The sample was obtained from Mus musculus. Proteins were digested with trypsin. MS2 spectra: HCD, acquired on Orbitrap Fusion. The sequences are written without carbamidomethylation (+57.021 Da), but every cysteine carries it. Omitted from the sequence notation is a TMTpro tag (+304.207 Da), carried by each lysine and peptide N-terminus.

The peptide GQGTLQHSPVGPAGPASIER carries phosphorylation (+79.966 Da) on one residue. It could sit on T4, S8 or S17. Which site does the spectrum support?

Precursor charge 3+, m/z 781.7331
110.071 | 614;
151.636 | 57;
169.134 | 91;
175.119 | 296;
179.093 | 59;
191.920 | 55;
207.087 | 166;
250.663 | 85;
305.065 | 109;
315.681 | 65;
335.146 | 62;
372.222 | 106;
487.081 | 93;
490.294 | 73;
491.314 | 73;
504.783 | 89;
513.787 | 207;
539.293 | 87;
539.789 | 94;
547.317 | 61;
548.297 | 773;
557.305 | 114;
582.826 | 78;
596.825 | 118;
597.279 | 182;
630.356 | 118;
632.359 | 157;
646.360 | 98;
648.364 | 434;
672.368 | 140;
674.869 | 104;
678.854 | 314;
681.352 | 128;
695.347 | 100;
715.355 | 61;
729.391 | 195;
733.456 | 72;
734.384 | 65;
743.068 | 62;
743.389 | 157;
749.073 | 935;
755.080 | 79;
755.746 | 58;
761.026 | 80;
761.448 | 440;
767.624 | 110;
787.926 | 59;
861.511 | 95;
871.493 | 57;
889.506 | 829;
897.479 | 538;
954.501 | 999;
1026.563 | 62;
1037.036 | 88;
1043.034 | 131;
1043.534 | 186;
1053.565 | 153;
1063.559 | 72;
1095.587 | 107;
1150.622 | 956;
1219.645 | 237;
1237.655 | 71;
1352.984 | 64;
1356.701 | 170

The signal assigned to b4+ at 648.364, b5+ at 761.448 and b6+ at 889.506 is compatible with S8 and not with T4. Looking at y9+ at 897.479, y10+ at 954.501 and y12+ at 1150.622, the match is with S8, not with S17. With the modification at S8, the peptide reads GQGTLQHS(+79.97)PVGPAGPASIER.

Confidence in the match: almost certain, 99%
Annotated peaks: 110.07 -> immonium H, 175.12 -> y1+, 305.07 -> internal HS(+79.97), 490.29 -> b2+, 504.78 -> b7-H2O++, 513.79 -> b7++, 547.32 -> b3+, 548.30 -> b8-H3PO4++, 557.31 -> y5-H2O+, 596.83 -> b9-H3PO4++, 630.36 -> b4-H2O+, 646.36 -> b10-H3PO4++, 648.36 -> b4+, 672.37 -> y6+, 674.87 -> b11-H3PO4++, 678.85 -> y14-H3PO4++, 695.35 -> b10++, 729.39 -> y7+, 733.46 -> a5+, 749.07 -> precursor-H3PO4+++, 761.45 -> b5+, 861.51 -> a6+, 871.49 -> b6-H2O+, 889.51 -> b6+, 897.48 -> y9+, 954.50 -> y10+, 1026.56 -> b7+, 1053.57 -> y11+, 1095.59 -> b8-H3PO4+, 1150.62 -> y12+, 1219.65 -> y13-H3PO4+, 1356.70 -> y14-H3PO4+